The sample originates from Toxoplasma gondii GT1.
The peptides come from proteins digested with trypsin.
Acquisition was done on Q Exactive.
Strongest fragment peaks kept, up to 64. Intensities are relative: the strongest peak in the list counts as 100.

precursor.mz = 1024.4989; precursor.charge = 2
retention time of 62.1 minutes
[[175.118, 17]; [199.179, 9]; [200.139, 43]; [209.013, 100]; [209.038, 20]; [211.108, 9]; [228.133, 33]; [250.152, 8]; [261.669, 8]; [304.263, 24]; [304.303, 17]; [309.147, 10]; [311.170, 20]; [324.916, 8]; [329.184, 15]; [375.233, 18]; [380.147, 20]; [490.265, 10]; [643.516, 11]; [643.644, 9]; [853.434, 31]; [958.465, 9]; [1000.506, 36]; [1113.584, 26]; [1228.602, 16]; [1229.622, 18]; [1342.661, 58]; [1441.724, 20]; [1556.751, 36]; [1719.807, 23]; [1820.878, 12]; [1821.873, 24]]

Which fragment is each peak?
y1 +R (175.118), y3 +SL (375.233), y4 +D (490.265), y7 +SYI (853.434), y8 +F (1000.506), y9 +L (1113.584), y10 +D (1228.602), y11 +N (1342.661), y12 +V (1441.724), y13 +D (1556.751), y14 +Y (1719.807), y15 +T (1820.878), b2 +NI (228.133), b3 +T (329.184), y16-H2O²⁺ (958.465), b2-NH3 (211.108), b3-H2O (311.170), a2 (200.139), y15 isotope (1821.873)

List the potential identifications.
NITYDVNDLFSYIDSLR (0.99)